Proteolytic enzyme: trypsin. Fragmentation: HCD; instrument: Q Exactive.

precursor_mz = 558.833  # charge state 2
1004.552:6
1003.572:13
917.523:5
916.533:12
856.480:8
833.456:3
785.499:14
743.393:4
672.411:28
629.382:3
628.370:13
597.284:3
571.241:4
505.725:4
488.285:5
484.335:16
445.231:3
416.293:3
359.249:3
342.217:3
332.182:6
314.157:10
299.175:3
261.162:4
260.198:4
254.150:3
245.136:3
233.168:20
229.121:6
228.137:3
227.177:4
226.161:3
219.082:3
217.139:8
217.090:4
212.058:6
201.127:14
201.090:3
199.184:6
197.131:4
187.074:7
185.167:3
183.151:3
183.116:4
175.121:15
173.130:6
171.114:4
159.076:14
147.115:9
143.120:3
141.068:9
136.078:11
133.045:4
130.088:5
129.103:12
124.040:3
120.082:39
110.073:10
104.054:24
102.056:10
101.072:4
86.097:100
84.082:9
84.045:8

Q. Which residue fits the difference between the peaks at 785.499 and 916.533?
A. Peak-to-peak difference 131.034; matches methionine (M), residue mass 131.040.

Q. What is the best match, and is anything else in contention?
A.
1. ISMILAEAIR | 0.99

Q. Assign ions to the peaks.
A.
- E-H2O immonium, 84.05
- L/I immonium, 86.10
- E immonium, 102.06
- M immonium, 104.05
- a2, 173.13
- y1, 175.12
- b2-H2O, 183.12
- internal IL-CO, 199.18
- internal AE, 201.09
- b2, 201.13
- internal MI-CO, 217.14
- internal SM, 219.08
- internal IL, 227.18
- internal MI, 245.14
- b3-H2O, 314.16
- y3-NH3, 342.22
- y3, 359.25
- y4, 488.29
- b6, 629.38
- y6, 672.41
- y7, 785.50
- y8, 916.53
- y9, 1003.57

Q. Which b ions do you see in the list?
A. b2 and b6.

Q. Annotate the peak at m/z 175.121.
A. The ion observed at m/z 175.121 is y1. It represents the last residue (R), charge 1+.

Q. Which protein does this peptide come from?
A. Ribose-phosphate pyrophosphokinase 1 (PRPS1, P60891), residues 292 to 301 (not unique: other genes encoding it, 2).

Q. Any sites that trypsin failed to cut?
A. It has none.